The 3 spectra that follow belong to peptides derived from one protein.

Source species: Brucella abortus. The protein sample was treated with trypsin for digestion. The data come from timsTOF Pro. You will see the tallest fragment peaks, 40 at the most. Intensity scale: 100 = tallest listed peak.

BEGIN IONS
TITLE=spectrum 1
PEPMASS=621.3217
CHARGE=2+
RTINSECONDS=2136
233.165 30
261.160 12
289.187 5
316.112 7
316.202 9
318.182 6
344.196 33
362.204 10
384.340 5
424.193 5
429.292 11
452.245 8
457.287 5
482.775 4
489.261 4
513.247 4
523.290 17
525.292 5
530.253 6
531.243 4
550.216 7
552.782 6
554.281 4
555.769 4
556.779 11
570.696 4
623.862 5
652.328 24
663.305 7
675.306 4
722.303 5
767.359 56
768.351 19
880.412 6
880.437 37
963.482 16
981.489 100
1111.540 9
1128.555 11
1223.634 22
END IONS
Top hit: LFTIDEAYAAK
Confidence in the match: very strong
Assignments: 289.19 y3+, 452.25 y4+, 523.29 y5+, 652.33 y6+, 767.36 y7+, 880.44 y8+, 981.49 y9+, 1128.56 y10+, 261.16 b2+, 362.20 b3+, 963.48 y9-H2O+, 1111.54 y10-NH3+, 555.77 y10-H2O++, 344.20 b3-H2O+, 457.29 b4-H2O+, 233.17 a2+, 316.11 internal-DEA

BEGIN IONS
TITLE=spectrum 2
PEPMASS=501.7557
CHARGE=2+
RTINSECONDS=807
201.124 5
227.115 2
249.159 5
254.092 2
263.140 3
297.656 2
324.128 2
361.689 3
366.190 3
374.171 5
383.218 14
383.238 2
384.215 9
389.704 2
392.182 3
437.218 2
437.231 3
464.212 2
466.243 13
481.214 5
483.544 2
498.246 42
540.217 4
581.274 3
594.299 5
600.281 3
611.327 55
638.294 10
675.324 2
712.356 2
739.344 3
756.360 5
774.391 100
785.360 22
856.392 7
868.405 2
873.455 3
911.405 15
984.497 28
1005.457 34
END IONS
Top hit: EVYLDHAR
Confidence in the match: very strong
Assignments: 383.22 y3+, 498.25 y4+, 611.33 y5+, 774.39 y6+, 873.46 y7+, 437.23 y7++, 392.18 b3+, 366.19 y3-NH3+, 481.21 y4-NH3+, 594.30 y5-NH3+, 297.66 y5-NH3++, 374.17 b3-H2O+, 739.34 b6-H2O+, 201.12 a2+, 263.14 internal-VY, 324.13 internal-DHA, 437.22 internal-LDHA

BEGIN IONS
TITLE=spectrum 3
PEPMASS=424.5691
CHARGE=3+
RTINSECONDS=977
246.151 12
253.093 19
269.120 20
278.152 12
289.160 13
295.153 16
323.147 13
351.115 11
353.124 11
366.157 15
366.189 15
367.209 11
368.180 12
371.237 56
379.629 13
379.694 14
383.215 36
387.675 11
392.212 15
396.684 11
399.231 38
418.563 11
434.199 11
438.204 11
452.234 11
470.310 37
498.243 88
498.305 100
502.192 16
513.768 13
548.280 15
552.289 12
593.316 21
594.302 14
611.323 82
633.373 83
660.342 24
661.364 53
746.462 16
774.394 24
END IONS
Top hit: LREVYLDHAR
Confidence in the match: very strong
Assignments: 383.22 y3+, 498.24 y4+, 611.32 y5+, 774.39 y6+, 399.23 b3+, 498.31 b4+, 661.36 b5+, 513.77 b8++, 366.19 y3-NH3+, 593.32 y5-H2O+, 594.30 y5-NH3+, 371.24 a3+, 470.31 a4+, 633.37 a5+, 418.56 precursor-H2O+++, 253.09 internal-DH, 548.28 internal-REVY

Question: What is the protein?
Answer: Probable branched-chain-amino-acid aminotransferase (BruAb2_0299, Q579F2).

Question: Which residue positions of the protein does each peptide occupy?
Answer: LFTIDEAYAAK (236-246), LREVYLDHAR (280-289), EVYLDHAR (282-289).

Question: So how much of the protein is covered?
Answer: 7%, that is 21 of 293 residues.